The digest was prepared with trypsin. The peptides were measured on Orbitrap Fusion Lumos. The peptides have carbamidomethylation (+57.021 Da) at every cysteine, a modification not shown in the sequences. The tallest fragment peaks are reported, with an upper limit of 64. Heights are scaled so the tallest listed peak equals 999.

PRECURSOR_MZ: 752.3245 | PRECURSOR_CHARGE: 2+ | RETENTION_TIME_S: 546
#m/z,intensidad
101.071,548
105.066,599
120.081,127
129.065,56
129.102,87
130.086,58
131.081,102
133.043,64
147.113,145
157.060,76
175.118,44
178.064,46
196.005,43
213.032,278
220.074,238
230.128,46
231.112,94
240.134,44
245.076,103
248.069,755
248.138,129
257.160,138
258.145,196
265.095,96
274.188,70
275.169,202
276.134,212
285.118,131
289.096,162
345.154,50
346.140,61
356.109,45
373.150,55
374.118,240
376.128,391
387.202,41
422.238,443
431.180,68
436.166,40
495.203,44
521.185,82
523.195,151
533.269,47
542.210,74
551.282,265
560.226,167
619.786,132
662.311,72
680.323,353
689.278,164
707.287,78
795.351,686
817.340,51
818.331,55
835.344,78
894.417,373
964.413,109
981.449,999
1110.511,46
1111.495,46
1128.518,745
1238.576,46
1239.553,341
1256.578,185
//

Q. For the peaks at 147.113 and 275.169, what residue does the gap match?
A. The interval measures 128.056 and matches glutamine (Q), residue mass 128.059.

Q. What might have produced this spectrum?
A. SCQFSVDEEFQK (99%)

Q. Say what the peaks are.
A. imm(Q) (101.071) | imm(F) (120.081) | y1-H2O (129.102) | y1-NH3 (130.086) | imm(C(cam)) (133.043) | y1 (147.113) | a2 (220.074) | internal DE (245.076) | b2 (248.069) | internal QF-CO (248.138) | y2-H2O (257.160) | y2-NH3 (258.145) | y2 (275.169) | internal QF (276.134) | internal CQ (289.096) | internal DEE-H2O (356.109) | internal DEE (374.118) | b3 (376.128) | y3 (422.238) | internal CQF (436.166) | a4 (495.203) | internal DEEF (521.185) | b4 (523.195) | y4-H2O (533.269) | y4 (551.282) | y10-H2O^2 (619.786) | y5-H2O (662.311) | y5 (680.323) | y6 (795.351) | y7 (894.417) | y8 (981.449) | y9-H2O (1110.511) | y9-NH3 (1111.495) | y9 (1128.518) | y10-H2O (1238.576) | y10-NH3 (1239.553) | y10 (1256.578)

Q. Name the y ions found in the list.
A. y1, y2, y3, y4, y5, y6, y7, y8, y9 and y10.

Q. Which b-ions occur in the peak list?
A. b2, b3 and b4.

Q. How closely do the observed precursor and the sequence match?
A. With a calculated m/z of 752.3247, the error comes to -0.2 ppm.